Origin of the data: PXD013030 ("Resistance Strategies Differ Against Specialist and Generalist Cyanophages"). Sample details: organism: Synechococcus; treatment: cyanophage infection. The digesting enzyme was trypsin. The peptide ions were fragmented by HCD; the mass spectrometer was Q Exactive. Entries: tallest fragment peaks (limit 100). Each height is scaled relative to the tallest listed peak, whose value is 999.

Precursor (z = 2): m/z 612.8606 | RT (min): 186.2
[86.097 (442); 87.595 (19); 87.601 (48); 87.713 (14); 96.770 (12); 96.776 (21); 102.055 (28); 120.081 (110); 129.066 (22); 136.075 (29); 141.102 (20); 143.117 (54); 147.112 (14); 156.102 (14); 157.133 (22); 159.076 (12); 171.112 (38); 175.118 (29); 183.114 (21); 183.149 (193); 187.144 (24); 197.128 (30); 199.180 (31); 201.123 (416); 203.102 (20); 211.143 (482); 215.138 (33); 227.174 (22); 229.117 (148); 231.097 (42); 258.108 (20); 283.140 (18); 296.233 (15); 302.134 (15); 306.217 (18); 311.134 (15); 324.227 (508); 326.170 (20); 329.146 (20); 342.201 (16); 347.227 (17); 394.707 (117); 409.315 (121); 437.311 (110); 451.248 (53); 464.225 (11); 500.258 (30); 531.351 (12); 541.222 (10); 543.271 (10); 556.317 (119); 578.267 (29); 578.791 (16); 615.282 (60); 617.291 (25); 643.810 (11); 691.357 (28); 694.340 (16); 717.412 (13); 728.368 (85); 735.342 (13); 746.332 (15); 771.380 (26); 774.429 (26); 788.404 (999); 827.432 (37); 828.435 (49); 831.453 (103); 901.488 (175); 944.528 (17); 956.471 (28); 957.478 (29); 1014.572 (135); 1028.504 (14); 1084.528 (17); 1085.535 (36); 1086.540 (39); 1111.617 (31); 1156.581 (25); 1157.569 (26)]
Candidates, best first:
- LPLLPLNSAMR (99%)
Chemical formula: C55H97N15O14S; Order not shown by the fragments: S8-M10
Matched peaks:
  788.40 y7
  324.23 b3
  211.14 b2
  86.10 imm. L/I
  183.15 a2
  901.49 y8
  1014.57 y9
  409.32 a4
  556.32 y10^2+
  394.71 y7^2+
  437.31 b4
  451.25 y8^2+
  1111.62 y10
  199.18 int(LL-28)
  578.27 y5
  175.12 y1
  691.36 y6
  771.38 y7-17
  227.17 int(LL)
  306.22 b3-18
  296.23 a3
  159.08 int(SA)
  464.23 y4
Probably mixed in: AVSADSSGAFIGGGELASLK (3+), giving y1 147.11, b2 171.11, y3 347.23, y5 531.35, y7 717.41, b9 746.33, y8 774.43, y9 831.45